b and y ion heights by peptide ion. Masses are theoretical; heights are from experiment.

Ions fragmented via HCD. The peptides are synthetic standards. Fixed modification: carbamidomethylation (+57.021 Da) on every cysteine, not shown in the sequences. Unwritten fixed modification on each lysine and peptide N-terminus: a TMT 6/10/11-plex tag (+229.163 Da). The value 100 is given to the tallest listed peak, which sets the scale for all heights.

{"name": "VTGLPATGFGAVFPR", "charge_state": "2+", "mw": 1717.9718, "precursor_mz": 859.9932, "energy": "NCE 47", "Mz": [175.119, 272.172, 329.239, 419.240, 430.286, 487.308, 518.309, 589.346, 600.392, 697.445, 768.482, 793.436, 850.457, 869.529, 926.551, 951.505, 1022.542, 1073.619, 1119.595, 1130.641, 1201.678, 1289.700, 1390.748], "ab": [52, 45, 76, 14, 47, 100, 5, 4, 63, 2, 9, 2, 4, 3, 8, 2, 3, 1, 11, 2, 1, 2, 2], "ion": ["y1", "y2", "b1", "y3", "b2", "b3", "y4", "y5", "b4", "b5", "b6", "y7", "y8", "b7", "b8", "y9", "y10", "b9", "y11", "b10", "b11", "y13", "y14"]}

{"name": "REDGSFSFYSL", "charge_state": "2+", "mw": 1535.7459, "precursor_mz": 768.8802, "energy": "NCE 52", "Mz": [132.102, 219.134, 386.271, 387.701, 461.235, 504.751, 515.314, 630.341, 687.362, 774.394, 921.463, 1008.495], "ab": [90, 69, 63, 58, 27, 12, 29, 100, 27, 37, 13, 10], "ion": ["y1", "y2", "b1", "b5++", "b6++", "b7++", "b2", "b3", "b4", "b5", "b6", "b7"]}

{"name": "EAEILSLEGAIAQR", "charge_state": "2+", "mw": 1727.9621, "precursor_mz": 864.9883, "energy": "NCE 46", "Mz": [175.119, 303.178, 359.213, 374.215, 430.250, 487.299, 558.336, 559.292, 615.357, 672.377, 744.400, 785.461, 872.493, 944.516, 1057.600, 1114.619, 1170.684, 1171.641], "ab": [36, 3, 100, 4, 14, 2, 1, 39, 9, 18, 1, 11, 9, 2, 1, 3, 1, 2], "ion": ["y1", "y2", "b1", "y3", "b2", "y4", "y5", "b3", "y6", "b4", "y7", "b5", "b6", "y9", "y10", "b8", "y11", "b9"]}

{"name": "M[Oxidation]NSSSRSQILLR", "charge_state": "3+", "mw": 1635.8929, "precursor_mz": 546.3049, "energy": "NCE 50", "Mz": [175.119, 288.203, 365.235, 377.206, 401.287, 443.285, 486.801, 491.249, 514.371, 562.272, 573.833, 630.855, 642.430, 729.462], "ab": [100, 13, 2, 3, 20, 5, 6, 3, 14, 2, 4, 4, 11, 30], "ion": ["y1", "y2", "y6++", "b1", "y3", "y7++", "y8++", "b2", "y4", "b8++", "y10++", "y11++", "y5", "y6"]}

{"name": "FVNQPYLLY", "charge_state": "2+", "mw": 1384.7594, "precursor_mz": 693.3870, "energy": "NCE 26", "Mz": [182.081, 295.165, 377.239, 590.350, 668.365, 718.409, 978.525, 1091.609, 1204.693], "ab": [6, 20, 1, 5, 4, 100, 75, 75, 4], "ion": ["y1", "y2", "b1", "b3", "y5", "b4", "b6", "b7", "b8"]}

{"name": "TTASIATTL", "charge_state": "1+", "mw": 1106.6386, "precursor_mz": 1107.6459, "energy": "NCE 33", "Mz": [233.150, 331.218, 432.266, 503.303, 590.335, 703.419, 774.456, 875.504, 976.551], "ab": [2, 16, 22, 39, 100, 70, 72, 36, 12], "ion": ["y2", "b1", "b2", "b3", "b4", "b5", "b6", "b7", "b8"]}

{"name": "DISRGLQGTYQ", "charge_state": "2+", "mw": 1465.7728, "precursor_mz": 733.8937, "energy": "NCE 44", "Mz": [147.076, 310.140, 345.197, 379.722, 436.264, 458.281, 500.293, 528.804, 545.313, 579.327, 660.859, 701.414, 871.520, 1009.506, 1122.590], "ab": [81, 30, 100, 5, 4, 33, 8, 7, 23, 6, 3, 3, 6, 2, 16], "ion": ["y1", "y2", "b1", "b5++", "b6++", "b2", "b7++", "b8++", "b3", "b9++", "b10++", "b4", "b6", "y9", "y10"]}

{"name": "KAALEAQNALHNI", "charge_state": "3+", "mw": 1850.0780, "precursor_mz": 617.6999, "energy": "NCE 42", "Mz": [132.102, 246.145, 294.218, 329.736, 365.255, 383.204, 421.797, 486.318, 496.288, 521.837, 585.866, 587.428, 642.887, 658.465, 678.406, 729.502, 734.948, 842.586, 971.629, 1042.666, 1170.725, 1284.768], "ab": [1, 6, 5, 7, 21, 14, 23, 84, 1, 58, 100, 7, 98, 4, 35, 5, 2, 4, 9, 7, 3, 1], "ion": ["y1", "y2", "b1++", "b2++", "b3++", "y3", "b4++", "b5++", "y4", "b6++", "b7++", "b1", "b8++", "b2", "b9++", "b3", "b10++", "b4", "b5", "b6", "b7", "b8"]}

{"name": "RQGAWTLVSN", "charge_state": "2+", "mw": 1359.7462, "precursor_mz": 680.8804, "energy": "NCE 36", "Mz": [133.061, 220.093, 319.161, 386.271, 414.738, 465.261, 521.803, 571.338, 614.854, 642.388, 828.468, 929.515, 1042.599, 1141.668], "ab": [15, 27, 2, 4, 12, 84, 100, 44, 14, 6, 11, 36, 40, 9], "ion": ["y1", "y2", "y3", "b1", "b5++", "b6++", "b7++", "b8++", "b9++", "b4", "b5", "b6", "b7", "b8"]}